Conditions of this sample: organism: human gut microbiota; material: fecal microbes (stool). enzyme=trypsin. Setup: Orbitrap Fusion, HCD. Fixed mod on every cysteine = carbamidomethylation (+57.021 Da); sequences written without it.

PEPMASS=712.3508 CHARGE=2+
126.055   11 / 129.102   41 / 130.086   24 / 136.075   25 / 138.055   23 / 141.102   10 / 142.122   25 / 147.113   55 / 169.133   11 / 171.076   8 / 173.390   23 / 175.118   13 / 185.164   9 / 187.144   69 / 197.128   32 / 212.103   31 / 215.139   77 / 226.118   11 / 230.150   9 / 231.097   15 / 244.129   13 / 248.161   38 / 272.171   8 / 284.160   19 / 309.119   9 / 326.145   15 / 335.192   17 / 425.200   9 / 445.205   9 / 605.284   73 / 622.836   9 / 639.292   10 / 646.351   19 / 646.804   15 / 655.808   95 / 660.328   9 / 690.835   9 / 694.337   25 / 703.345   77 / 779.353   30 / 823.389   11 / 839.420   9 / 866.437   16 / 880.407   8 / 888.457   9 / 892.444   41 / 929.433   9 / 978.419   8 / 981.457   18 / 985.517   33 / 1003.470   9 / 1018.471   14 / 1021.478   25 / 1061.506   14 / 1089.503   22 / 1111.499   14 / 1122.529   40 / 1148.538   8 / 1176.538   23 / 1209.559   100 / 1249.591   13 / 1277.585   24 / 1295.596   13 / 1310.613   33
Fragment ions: -
Best hit: none found
Measured neutral mass: 1422.687 Da